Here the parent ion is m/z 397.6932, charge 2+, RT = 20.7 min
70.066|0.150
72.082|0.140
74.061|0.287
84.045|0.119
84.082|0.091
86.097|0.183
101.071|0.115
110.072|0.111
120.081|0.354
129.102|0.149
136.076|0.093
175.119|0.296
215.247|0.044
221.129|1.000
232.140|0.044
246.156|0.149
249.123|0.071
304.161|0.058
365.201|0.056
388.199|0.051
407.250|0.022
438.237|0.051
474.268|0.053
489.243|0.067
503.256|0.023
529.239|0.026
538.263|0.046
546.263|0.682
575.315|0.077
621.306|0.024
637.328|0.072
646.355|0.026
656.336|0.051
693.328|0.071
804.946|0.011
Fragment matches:
175.119,y1
246.156,y2
489.243,y4
546.263,y5
693.328,y6
249.123,b2
529.239,y5-NH3
74.061,a1
221.129,a2
84.045,imm. E-H2O
120.081,imm. F
Suggested sequence: TFGNEAR - 99%
Mods: none
Chemical formula: C33H51N11O12
Calculated mass: 793.3719 Da
Share of listed intensity explained: 64%
Bond coverage: 5 of 6
Protein: Inactive histone-lysine N-methyltransferase 2E (Kmt2e, Q3UG20)
Location: 399-405
Species: Mus musculus
Measured neutral mass: 793.372 Da
Order not shown by the fragments: N4-E5

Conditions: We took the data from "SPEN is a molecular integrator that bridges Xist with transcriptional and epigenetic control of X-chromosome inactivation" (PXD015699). Biological source: Mus musculus. Recorded for this sample: material: nuclear extract; extract: GFP-trap immunoprecipitate. Proteolysis: trypsin. Fragmentation was carried out by HCD, with Q Exactive HF-X as the instrument.